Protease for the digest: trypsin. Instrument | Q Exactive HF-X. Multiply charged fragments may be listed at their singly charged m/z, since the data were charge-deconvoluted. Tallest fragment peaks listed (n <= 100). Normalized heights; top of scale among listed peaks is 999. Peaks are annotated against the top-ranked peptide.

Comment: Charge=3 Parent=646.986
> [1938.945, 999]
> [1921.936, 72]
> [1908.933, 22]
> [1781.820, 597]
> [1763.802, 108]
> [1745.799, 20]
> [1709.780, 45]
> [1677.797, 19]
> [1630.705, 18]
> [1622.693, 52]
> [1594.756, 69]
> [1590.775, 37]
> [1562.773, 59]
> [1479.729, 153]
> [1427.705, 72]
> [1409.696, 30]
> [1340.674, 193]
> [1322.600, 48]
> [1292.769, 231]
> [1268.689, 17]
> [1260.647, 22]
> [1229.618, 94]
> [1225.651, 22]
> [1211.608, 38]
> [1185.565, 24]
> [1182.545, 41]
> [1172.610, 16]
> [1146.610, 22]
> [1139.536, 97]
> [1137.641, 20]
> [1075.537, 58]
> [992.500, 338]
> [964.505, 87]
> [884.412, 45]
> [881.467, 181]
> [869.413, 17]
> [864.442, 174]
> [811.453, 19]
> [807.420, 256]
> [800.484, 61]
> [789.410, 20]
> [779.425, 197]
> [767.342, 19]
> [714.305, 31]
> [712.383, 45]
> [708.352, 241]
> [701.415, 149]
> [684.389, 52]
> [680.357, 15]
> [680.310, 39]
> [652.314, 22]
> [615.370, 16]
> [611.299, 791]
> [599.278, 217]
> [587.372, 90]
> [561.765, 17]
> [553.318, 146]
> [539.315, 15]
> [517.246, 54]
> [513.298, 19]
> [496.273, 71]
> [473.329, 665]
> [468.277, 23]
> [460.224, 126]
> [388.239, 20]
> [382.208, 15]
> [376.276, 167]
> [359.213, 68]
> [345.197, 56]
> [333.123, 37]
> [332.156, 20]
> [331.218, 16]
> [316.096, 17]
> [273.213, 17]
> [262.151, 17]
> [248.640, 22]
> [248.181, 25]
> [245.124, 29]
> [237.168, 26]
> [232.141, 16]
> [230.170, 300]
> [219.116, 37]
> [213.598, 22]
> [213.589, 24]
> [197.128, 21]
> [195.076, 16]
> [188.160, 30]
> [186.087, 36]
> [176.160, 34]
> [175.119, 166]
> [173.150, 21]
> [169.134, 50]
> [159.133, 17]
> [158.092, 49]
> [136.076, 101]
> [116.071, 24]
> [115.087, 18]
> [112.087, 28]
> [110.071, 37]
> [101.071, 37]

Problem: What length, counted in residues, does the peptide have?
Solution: 13 amino acid residues.

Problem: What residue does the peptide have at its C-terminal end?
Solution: Arginine, written R.

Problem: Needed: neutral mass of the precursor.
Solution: 1937.936 Da. Working: subtract the proton mass 1.00728 from the m/z, then multiply by 3.

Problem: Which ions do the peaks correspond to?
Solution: y1 +R (175.12), y2 +S (262.15), y5 +SYS (599.28), y6 +D (714.31), y8 +TK[TMT6plex] (1172.61), y11 +GYS (1479.73), y12 +D (1594.76), b1 +[TMT6plex]-D (345.20), b2 +D (460.22), b3 +G (517.25), b4 +Y (680.31), b5 +S (767.34), b7 +TK[TMT6plex] (1225.65), b8 +D (1340.67), b9 +S (1427.71), b10 +Y (1590.78), b11 +S (1677.80), y1-NH3 (158.09), y2-NH3 (245.12), y3-NH3 (332.16), b9-H2O (1409.70), a4 (652.31), a10 (1562.77), precursor (1938.95), Imm-R-NH3 (112.09), Imm-Y (136.08), whole tag (230.17)

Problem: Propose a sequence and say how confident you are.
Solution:
- [TMT6plex]-DDGYSTK[TMT6plex]DSYSSR, very strong, 99%

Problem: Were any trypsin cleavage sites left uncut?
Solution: 1 left uncut: after K7.